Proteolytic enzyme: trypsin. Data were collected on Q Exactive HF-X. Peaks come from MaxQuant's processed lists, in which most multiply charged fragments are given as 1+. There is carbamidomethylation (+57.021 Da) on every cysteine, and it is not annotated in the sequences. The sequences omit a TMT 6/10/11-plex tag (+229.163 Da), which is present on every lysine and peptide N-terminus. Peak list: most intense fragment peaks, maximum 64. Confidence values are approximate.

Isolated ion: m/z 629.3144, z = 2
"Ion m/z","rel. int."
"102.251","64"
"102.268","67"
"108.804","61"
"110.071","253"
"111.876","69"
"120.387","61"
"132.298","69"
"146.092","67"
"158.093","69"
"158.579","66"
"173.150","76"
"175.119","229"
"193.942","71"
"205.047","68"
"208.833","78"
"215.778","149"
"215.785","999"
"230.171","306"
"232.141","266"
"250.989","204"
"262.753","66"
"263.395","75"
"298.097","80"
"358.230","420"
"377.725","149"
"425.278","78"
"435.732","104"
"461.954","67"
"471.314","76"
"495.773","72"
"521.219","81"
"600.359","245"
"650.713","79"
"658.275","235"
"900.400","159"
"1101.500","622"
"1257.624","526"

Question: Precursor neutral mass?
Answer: Applying (m/z − 1.00728) × 2 yields 1256.614 Da.

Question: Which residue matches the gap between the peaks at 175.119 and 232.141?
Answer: With a residue mass of 57.021, glycine (G) matches the gap of 57.022.

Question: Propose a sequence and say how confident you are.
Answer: {"QIEHCEGR": 0.99}

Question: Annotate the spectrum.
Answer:
110.071,imm H
158.093,y1-17
175.119,y1
230.171,tag ion
232.141,y2
358.230,b1
471.314,b2
521.219,y4
600.359,b3
658.275,y5
900.400,y7
1257.624,prec

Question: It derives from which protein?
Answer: Desmoplakin (DSP, P15924), residues 678 to 685.